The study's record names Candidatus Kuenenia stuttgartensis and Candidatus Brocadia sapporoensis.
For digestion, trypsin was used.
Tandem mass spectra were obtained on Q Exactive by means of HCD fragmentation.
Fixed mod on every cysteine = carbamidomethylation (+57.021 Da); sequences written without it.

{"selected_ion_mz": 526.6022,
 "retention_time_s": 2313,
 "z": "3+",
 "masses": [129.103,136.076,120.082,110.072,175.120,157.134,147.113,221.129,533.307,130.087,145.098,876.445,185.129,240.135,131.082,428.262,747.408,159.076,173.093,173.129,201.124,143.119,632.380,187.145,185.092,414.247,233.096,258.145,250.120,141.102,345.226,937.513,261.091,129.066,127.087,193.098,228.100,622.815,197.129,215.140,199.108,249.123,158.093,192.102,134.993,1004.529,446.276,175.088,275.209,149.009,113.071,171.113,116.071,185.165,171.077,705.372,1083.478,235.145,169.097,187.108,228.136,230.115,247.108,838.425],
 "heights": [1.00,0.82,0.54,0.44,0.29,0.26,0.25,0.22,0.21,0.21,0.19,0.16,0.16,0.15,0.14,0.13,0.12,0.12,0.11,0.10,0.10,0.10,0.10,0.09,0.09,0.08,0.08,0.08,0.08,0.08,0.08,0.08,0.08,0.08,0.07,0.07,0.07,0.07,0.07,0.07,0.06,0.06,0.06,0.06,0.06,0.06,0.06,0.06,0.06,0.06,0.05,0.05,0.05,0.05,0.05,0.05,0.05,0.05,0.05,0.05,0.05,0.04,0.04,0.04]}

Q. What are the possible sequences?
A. LAMEEKEDVSTAVR
Reliability: confident, 99%

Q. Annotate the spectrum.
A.
- 157.134: a2
- 158.093: y1-NH3
- 175.120: y1
- 185.129: b2
- 345.226: y3
- 428.262: y4-H2O
- 446.276: y4
- 533.307: y5
- 622.815: y11-H2O^2
- 632.380: y6
- 747.408: y7
- 876.445: y8

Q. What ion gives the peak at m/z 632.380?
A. What appears at m/z 632.380 is y6, namely the last 6 residues (VSTAVR), charge 1+.

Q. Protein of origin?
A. Ribbon-helix-helix protein CopG domain-containing protein (KsCSTR_02310, A0A6G7GJ11, Kuenenia stuttgartiensis), residues 21 to 34.

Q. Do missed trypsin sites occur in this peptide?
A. Cleavage was missed after K6, for a total of 1.